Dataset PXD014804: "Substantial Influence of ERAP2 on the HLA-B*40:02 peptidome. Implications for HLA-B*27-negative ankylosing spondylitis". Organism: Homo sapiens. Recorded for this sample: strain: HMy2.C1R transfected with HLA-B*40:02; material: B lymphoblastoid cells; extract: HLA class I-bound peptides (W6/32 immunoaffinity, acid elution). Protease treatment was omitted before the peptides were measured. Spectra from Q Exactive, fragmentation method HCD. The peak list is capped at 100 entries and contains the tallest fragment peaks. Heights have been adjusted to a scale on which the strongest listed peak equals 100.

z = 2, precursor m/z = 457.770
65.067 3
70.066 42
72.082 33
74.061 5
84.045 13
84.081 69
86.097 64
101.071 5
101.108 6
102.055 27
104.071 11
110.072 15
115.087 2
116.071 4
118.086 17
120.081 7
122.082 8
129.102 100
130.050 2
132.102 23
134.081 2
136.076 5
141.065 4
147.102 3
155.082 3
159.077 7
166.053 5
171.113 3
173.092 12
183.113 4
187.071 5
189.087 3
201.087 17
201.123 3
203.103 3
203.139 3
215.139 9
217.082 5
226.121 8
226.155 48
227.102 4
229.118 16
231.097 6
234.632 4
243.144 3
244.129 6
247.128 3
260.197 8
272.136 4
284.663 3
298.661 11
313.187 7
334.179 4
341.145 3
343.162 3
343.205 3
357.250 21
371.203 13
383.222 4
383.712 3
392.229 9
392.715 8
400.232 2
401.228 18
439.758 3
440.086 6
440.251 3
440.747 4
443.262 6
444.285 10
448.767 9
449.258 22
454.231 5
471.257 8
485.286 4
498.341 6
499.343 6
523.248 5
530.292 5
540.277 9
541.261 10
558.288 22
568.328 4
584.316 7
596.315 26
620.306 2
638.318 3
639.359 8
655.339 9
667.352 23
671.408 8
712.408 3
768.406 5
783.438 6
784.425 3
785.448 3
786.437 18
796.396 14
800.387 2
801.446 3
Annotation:
m/z 132.102: y_1
m/z 260.197: y_2
m/z 357.250: y_3
m/z 444.285: y_4
m/z 671.408: y_6
m/z 786.437: y_7
m/z 244.129: b_2
m/z 471.257: b_4
m/z 558.288: b_5
m/z 655.339: b_6
m/z 783.438: b_7
m/z 226.121: b_2-H2O
m/z 227.102: b_2-NH3
m/z 341.145: b_3-NH3
m/z 454.231: b_4-NH3
m/z 540.277: b_5-H2O
m/z 541.261: b_5-NH3
m/z 638.318: b_6-NH3
m/z 383.712: b_7-NH3²⁺
m/z 101.108: a_1
m/z 443.262: a_4
m/z 530.292: a_5
m/z 448.767: precursor-H2O²⁺
m/z 449.258: precursor-NH3²⁺
m/z 313.187: internal-SPK
m/z 343.162: internal-DNI
m/z 70.066: Imm-P
m/z 84.081: Imm-K-NH3
m/z 86.097: Imm-L/I
Proposed peptide: KDNISPKL (99%)
PTMs: none; Molecular formula: C40H71N11O13; Matched intensity: 39%; Cleavages seen: 6 of 7; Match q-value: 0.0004; Source protein: Eukaryotic translation initiation factor 4 gamma 2 (EIF4G2, P78344); Location: 755-762; Protein's organism: Homo sapiens